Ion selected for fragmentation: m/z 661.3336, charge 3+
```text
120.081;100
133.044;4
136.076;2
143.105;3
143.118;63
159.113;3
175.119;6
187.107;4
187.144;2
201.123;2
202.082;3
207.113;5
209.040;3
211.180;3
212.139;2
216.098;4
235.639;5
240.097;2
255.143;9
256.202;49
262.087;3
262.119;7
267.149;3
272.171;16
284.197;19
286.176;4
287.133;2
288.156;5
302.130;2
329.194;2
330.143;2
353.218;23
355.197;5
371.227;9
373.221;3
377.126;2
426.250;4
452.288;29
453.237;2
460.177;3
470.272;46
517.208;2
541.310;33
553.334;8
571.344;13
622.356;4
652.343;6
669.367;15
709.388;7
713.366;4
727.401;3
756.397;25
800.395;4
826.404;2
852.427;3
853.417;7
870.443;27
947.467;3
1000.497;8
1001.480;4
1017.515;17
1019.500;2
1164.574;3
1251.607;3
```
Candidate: [Carbamidomethyl]-IISVTC[Carbamidomethyl]SFFNSQAPTPR
Chance of being right: 0.70
Could also be: other (confidence 0.30)
Marked peaks: 175.119 [y1], 272.171 [y2], 373.221 [y3], 470.272 [y4], 235.639 [y4++], 541.310 [y5], 669.367 [y6], 756.397 [y7], 870.443 [y8], 1017.515 [y9], 1164.574 [y10], 1251.607 [y11], 284.197 [b2], 371.227 [b3], 571.344 [b5], 255.143 [y2-NH3], 652.343 [y6-NH3], 852.427 [y8-H2O], 853.417 [y8-NH3], 1000.497 [y9-NH3], 353.218 [b3-H2O], 452.288 [b4-H2O], 553.334 [b5-H2O], 713.366 [b6-H2O], 800.395 [b7-H2O], 947.467 [b8-H2O], 143.118 [a1], 256.202 [a2], 159.113 [int SV-CO], 187.107 [int SV], 201.123 [int IS], 202.082 [int NS], 216.098 [int SQ], 262.087 [int TC[Carbamidomethyl]], 262.119 [int FN], 287.133 [int SQA], 288.156 [int SVT], 330.143 [int NSQ], 120.081 [imm. F], 133.044 [imm. C(cam)]

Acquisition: Protein digestion was performed with trypsin. Precursors were fragmented using HCD; instrument: Q Exactive HF.